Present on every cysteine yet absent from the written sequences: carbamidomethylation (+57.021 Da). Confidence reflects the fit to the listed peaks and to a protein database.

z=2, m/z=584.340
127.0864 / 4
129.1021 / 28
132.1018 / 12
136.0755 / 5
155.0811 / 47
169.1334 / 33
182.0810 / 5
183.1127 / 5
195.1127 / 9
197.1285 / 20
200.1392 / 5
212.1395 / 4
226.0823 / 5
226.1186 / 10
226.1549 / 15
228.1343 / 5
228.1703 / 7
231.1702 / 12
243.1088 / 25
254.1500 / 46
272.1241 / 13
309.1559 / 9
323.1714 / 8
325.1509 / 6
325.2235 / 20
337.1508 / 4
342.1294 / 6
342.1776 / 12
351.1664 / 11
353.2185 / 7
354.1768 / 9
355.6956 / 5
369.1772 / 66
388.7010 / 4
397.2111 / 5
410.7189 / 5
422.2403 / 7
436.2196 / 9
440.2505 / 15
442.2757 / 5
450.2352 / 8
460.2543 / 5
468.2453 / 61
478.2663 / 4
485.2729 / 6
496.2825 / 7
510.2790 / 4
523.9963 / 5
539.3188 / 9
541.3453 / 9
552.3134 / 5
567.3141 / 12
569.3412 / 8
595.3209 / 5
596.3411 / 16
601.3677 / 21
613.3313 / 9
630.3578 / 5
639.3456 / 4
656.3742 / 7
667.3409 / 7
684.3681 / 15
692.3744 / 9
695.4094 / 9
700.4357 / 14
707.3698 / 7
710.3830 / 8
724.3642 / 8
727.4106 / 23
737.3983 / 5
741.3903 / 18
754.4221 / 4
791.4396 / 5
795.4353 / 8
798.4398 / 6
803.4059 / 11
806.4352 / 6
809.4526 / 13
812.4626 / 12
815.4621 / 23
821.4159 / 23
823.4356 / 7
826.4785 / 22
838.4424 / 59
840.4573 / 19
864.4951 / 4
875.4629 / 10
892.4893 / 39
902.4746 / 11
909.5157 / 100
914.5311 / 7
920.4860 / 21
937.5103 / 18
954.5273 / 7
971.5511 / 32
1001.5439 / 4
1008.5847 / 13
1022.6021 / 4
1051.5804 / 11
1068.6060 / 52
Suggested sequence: VPGVDVKNQVL
Match confidence: 99%
Chemical formula: C52H90N14O16; Calculated mass: 1166.6659 Da; Intensity explained: 51%; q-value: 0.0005; From protein: Large ribosomal subunit protein mL50 (mrpl-50, Q22623); Precursor neutral mass: 1166.665 Da; Order not fixed by the main ion series: none
Matched peaks:
132.1018 y1
169.1334 a2
197.1285 b2
226.1549 a3
231.1702 y2
254.1500 b3
272.1241 GVD internal
325.2235 a4
342.1776 NQV internal
353.2185 b4
369.1772 PGVD internal
440.2505 a5
450.2352 b5-H2O
460.2543 b9-H2O++
468.2453 b5
510.2790 b10-NH3++
539.3188 a6
567.3141 b6
596.3411 PGVDVK internal
601.3677 y5
695.4094 b7
700.4357 y6
791.4396 b8-H2O
798.4398 y7-NH3
809.4526 b8
815.4621 y7
909.5157 a9
914.5311 y8
920.4860 b9-NH3
937.5103 b9
954.5273 y9-NH3
971.5511 y9
1051.5804 y10-NH3
1068.6060 y10

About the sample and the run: Sample: Caenorhabditis elegans. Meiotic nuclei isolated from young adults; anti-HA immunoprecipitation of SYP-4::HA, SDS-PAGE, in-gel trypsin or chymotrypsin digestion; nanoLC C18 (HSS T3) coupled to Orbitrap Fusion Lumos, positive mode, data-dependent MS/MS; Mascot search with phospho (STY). Sample conditions: strain: syp-4::ha(ie29); gfp::cosa-1(meIs8); genotype: HA-tagged SYP-4, GFP-tagged COSA-1; material: meiotic nuclei from germline; time: young adult (48 hours after L1); medium: peptone-enriched nematode growth medium with E. coli OP50; treatment: bait: anti-HA antibody (SYP-4::HA); extract: anti-HA immunoprecipitation, in-gel digestion. The digest was prepared with chymotrypsin.